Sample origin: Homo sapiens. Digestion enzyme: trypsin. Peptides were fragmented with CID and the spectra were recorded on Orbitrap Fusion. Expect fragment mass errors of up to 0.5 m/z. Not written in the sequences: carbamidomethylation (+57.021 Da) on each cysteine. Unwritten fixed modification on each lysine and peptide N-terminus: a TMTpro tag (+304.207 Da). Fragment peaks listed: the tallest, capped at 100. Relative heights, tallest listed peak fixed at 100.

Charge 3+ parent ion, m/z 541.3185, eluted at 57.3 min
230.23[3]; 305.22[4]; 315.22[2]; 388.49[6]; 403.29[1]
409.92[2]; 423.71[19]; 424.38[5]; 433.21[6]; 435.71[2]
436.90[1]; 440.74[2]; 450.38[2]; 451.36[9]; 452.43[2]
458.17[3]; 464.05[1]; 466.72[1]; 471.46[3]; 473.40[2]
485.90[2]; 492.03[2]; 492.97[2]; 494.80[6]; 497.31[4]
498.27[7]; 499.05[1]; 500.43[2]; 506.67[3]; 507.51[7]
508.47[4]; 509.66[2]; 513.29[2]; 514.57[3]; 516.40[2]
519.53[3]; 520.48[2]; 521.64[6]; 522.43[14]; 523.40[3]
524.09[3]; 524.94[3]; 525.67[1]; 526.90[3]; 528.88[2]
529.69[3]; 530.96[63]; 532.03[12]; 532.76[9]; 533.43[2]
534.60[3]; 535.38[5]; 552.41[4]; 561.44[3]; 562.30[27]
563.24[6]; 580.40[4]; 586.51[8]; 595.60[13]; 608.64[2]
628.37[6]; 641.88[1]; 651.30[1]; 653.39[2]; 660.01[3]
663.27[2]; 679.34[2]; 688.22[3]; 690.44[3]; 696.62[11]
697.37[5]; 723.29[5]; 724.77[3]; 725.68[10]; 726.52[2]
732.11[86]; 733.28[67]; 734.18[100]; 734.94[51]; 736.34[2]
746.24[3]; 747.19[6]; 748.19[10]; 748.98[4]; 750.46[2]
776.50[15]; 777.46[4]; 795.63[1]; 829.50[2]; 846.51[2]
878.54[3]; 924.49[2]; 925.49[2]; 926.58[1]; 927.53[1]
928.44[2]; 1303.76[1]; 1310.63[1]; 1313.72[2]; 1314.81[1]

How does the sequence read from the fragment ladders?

The 3+ precursor ion, m/z 541.3185, has neutral mass 1620.934 Da.

y series, C-terminal end first, starting from the mass of water plus a proton (19.018):
y1 451.36: +432.34 = K(+304.21)
y2 580.40: +129.04 = E
y4 776.50: +196.10 = a gap that may be P + V (this step gives no order)
Between the last y ion and the whole peptide (MH+): 845.44 = residues not identified by this step

The b series goes from the N-terminus, and its starting value is a proton (1.007):
b1 433.21: +432.20 = Q with the terminal +304.21
b2 562.30: +129.09 = E
b3 690.44: +128.14 = Q
b4 846.51: +156.07 = R

Result: QEQR[196.10]EK, incomplete where a mass is shown.

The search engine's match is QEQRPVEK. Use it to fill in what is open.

PV weighs 196.121, for the gap of 196.10.
Peptide mass: 1620.944 Da (calculated).

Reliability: 99%
Peak annotations:
451.36: y1
580.40: y2
776.50: y4
530.96: y6++
595.60: y7++
433.21: b1
562.30: b2
690.44: b3
846.51: b4
423.71: b4++
452.43: y1 iso1
563.24: b2 iso1
777.46: y4 iso1